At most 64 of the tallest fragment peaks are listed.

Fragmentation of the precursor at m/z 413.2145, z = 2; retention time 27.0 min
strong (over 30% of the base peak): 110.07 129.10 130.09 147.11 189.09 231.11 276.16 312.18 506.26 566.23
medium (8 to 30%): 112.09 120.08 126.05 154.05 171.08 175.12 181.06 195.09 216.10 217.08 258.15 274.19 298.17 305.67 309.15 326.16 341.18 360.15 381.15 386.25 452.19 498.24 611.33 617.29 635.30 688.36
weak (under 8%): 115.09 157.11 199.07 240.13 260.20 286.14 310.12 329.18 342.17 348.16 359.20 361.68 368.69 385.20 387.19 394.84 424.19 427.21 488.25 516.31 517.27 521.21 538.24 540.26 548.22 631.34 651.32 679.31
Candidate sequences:
1) HGDAANLK	0.99
Modified residues: none | Calculated monoisotopic mass: 824.4141 Da | Bonds covered: 7 of 7 | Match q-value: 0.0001 | Protein: PHP domain-containing protein (GQ588_06325, A0A857DI32) | Taxon: Dehalobacter restrictus | Neutral mass: 824.414 Da
Peak assignments:
* 110.07 = H immonium
* 129.10 = y1-H2O+
* 147.11 = y1+
* 566.23 = b6+
* 130.09 = y1-NH3+
* 452.19 = b5+
* 688.36 = y7+
* 381.15 = b4+
* 195.09 = b2+
* 260.20 = y2+
* 679.31 = b7+
* 310.12 = b3+
* 631.34 = y6+
* 516.31 = y5+
* 548.22 = b6-H2O+
* 651.32 = a7+
* 424.19 = a5+
* 538.24 = a6+

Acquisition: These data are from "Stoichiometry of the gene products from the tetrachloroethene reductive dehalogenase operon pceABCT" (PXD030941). organism=Dehalobacter restrictus. Enzyme: trypsin. Instrument = Orbitrap Exploris 480; fragmentation = HCD.